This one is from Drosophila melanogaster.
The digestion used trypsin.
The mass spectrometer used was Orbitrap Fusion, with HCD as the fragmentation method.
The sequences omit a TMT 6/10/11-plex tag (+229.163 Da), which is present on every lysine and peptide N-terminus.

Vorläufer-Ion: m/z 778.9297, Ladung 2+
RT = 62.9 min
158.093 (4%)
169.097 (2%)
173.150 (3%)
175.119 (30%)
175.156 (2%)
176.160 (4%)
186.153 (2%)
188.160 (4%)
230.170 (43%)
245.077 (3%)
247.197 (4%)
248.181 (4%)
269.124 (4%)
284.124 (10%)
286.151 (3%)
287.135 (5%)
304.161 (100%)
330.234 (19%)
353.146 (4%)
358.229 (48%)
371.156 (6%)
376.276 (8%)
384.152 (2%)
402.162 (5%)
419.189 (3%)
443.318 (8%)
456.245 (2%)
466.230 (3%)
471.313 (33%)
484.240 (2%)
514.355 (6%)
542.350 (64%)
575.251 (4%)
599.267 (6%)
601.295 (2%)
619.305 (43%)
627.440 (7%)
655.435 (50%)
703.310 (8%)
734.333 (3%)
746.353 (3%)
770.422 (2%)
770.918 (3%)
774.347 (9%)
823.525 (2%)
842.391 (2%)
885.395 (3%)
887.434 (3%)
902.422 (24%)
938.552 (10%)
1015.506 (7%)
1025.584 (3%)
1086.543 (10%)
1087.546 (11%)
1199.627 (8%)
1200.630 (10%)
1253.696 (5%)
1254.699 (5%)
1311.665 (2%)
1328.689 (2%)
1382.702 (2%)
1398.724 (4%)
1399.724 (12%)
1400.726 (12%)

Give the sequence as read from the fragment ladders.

From precursor m/z 778.9297 and charge 2+, the neutral mass comes to 1555.845 Da.

Start at 19.018 (water plus a proton) and follow the y series from the C-terminus:
y1 175.119: +156.101 = R
y2 304.161: +129.042 = E
y3 419.189: +115.028 = D
y5 619.305: +200.116 = a gap consistent with L/I + S, or T + V
y6 734.333: +115.028 = D
y8 902.422: +168.089 = a gap consistent with A + P
y9 1015.506: +113.084 = L/I
y10 1086.543: +71.037 = A
y11 1199.627: +113.084 = L/I
Last y -> MH+ (whole peptide): 357.23 = Q with the terminal +229.16

b ladder from the N-terminus, baseline proton = 1.007:
b1 358.229: +357.222 = Q with the terminal +229.16
b2 471.313: +113.084 = L/I
b3 542.350: +71.037 = A
b4 655.435: +113.085 = L/I
b6 823.525: +168.090 = a gap consistent with A + P
b7 938.552: +115.027 = D
b8 1025.584: +87.032 = S
b10 1253.696: +228.112 = a gap consistent with D + L/I, or E + V, or M + P
The gap from the last b ion to the whole peptide (MH+, less water) is 285.15, which corresponds to a gap consistent with E + R, or V + W

From b 1025.584, y 419.189 and the neutral mass: 113.09 = L/I

What the steps support is QLAL(168.090 Da)DSLDER; they leave the rest open. L stands for leucine or isoleucine, which have the same mass.

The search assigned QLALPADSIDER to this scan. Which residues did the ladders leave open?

PA weighs 168.090, for the gap of 168.090.
Its calculated mass is 1555.841 Da, and the precursor gives 1555.845.

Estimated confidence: firm, 99%
Ions assigned: y1 +R at 175.12, y2 +E at 304.16, y3 +D at 419.19, y5 +SI at 619.31, y6 +D at 734.33, y8 +PA at 902.42, y9 +L at 1015.51, y10 +A at 1086.54, y11 +L at 1199.63, b1 +Q at 358.23, b2 +L at 471.31, b3 +A at 542.35, b4 +L at 655.44, b6 +PA at 823.53, b7 +D at 938.55, b8 +S at 1025.58, b10 +ID at 1253.70, y1-17 at 158.09, y2-18 at 286.15, y2-17 at 287.14, y3-17 at 402.16, y5-18 at 601.30, y8-17 at 885.40, a1 at 330.23, a2 at 443.32, a3 at 514.36, a4 at 627.44, prec-17(2+) at 770.42, int. PA at 169.10, int. DE at 245.08, int. PAD at 284.12, int. PADS at 371.16, int. PADSI at 484.24, int. PADSID at 599.27, cleaved tag at 230.17, prec-17(2+) isotope at 770.92, y10 isotope at 1087.55, y11 isotope at 1200.63, b10 isotope at 1254.70